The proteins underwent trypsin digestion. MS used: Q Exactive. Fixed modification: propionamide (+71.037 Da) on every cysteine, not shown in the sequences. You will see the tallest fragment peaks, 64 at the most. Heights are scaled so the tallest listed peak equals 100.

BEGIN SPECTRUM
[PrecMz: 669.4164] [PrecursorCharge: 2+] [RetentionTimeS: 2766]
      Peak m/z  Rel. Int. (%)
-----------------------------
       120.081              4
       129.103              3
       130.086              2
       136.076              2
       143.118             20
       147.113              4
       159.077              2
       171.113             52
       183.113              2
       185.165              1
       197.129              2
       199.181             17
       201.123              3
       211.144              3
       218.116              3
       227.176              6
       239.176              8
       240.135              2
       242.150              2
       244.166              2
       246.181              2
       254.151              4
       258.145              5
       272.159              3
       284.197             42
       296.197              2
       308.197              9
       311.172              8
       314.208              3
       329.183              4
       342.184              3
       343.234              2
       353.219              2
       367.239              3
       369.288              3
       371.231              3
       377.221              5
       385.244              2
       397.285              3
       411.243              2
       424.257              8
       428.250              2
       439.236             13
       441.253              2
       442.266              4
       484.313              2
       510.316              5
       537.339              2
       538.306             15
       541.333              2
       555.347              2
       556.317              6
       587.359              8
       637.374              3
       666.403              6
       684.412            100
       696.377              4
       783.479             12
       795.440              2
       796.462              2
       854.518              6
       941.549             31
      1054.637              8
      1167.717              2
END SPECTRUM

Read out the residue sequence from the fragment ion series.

A precursor at m/z 669.4164 with charge 2+ means a neutral mass of 1336.818 Da.

y series read C-terminus first; origin at water plus a proton (19.018):
y1 147.113: +128.095 = K
y2 246.181: +99.068 = V
y3 377.221: +131.040 = M
y5 587.359: +210.138 = a gap that may be L/I + P (this step gives no order)
y6 684.412: +97.053 = P
y7 783.479: +99.067 = V
y8 854.518: +71.039 = A
y9 941.549: +87.031 = S
y10 1054.637: +113.088 = L/I
y11 1167.717: +113.080 = L/I
The whole peptide (MH+) lies 170.11 above the last y ion, matching a gap that may be A + V, or G + L/I (this step gives no order)

b series (read from the N-terminus; start 1.007, a proton):
b2 171.113: +170.106 = a gap that may be A + V, or G + L/I (this step gives no order)
b3 284.197: +113.084 = L/I
b4 397.285: +113.088 = L/I
b5 484.313: +87.028 = S
b6 555.347: +71.034 = A

These steps get as far as [170.106]LLSAVP[210.138]MVK, leaving the gaps open. Leu and Ile weigh the same, so both are written L.

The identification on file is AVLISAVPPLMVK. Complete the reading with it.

170.106: AV, 170.106 by calculation
210.138: PL, 210.137 by calculation
Whole peptide: calculated 1336.815 Da, measured 1336.818.

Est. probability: 99%
Annotated peaks:
| m/z | ion |
|---|---|
| 147.113 | y1 |
| 246.181 | y2 |
| 377.221 | y3 |
| 587.359 | y5 |
| 684.412 | y6 |
| 783.479 | y7 |
| 854.518 | y8 |
| 941.549 | y9 |
| 1054.637 | y10 |
| 1167.717 | y11 |
| 171.113 | b2 |
| 284.197 | b3 |
| 397.285 | b4 |
| 484.313 | b5 |
| 555.347 | b6 |
| 129.103 | y1-H2O |
| 130.086 | y1-NH3 |
| 537.339 | b6-H2O |
| 143.118 | a2 |
| 369.288 | a4 |
| 159.077 | int(SA) |
| 183.113 | int(IS-H2O) |
| 197.129 | int(VP) |
| 199.181 | int(LI-CO) |
| 201.123 | int(IS) |
| 211.144 | int(PL) |
| 227.176 | int(LI) |
| 240.135 | int(SAV-H2O) |
| 254.151 | int(ISA-H2O) |
| 258.145 | int(SAV) |
| 272.159 | int(ISA) |
| 296.197 | int(LIS-H2O) |
| 308.197 | int(PPL) |
| 314.208 | int(LIS) |
| 342.184 | int(PLM) |
| 371.231 | int(ISAV) |
| 385.244 | int(LISA) |
| 439.236 | int(PPLM) |
| 441.253 | int(PLMV) |
| 538.306 | int(PPLMV) |